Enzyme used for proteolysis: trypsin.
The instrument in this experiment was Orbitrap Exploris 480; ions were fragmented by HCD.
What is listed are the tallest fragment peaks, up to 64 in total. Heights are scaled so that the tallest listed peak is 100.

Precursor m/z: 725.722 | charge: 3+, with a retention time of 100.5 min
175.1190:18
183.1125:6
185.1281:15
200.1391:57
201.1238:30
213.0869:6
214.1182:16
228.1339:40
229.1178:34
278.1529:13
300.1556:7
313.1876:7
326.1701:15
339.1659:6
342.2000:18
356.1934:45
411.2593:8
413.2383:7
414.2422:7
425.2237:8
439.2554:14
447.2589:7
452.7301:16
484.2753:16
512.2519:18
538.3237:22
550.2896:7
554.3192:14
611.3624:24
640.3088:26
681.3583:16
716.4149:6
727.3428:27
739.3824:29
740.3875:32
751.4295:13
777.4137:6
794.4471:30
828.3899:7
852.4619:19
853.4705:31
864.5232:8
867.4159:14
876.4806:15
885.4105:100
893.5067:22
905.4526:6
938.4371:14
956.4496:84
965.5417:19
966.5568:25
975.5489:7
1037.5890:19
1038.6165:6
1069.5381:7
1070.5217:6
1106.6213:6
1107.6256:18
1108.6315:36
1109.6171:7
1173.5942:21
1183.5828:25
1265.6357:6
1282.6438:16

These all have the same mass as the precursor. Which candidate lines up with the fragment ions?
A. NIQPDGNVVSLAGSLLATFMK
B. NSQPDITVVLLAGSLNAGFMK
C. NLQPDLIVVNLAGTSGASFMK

C

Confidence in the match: 0.99
Fragment ions: {"185.1281": "internal LA", "200.1391": "a2+", "201.1238": "internal DL-CO", "213.0869": "internal PD", "214.1182": "internal VN", "228.1339": "b2+", "229.1178": "internal DL", "278.1529": "y2+", "313.1876": "internal VVN", "326.1701": "internal PDL", "339.1659": "b3-NH3+", "342.2000": "internal DLI", "356.1934": "b3+", "425.2237": "y3+", "439.2554": "internal PDLI", "512.2519": "y4+", "538.3237": "internal PDLIV", "640.3088": "y6+", "681.3583": "b6+", "727.3428": "y7+", "739.3824": "y15-NH3++", "777.4137": "b7-NH3+", "794.4471": "b7+", "828.3899": "y8+", "876.4806": "b8-NH3+", "885.4105": "y9+", "893.5067": "b8+", "938.4371": "y10-H2O+", "956.4496": "y10+", "975.5489": "b9-NH3+", "1069.5381": "y11+", "1106.6213": "b10+", "1183.5828": "y12+", "1282.6438": "y13+"}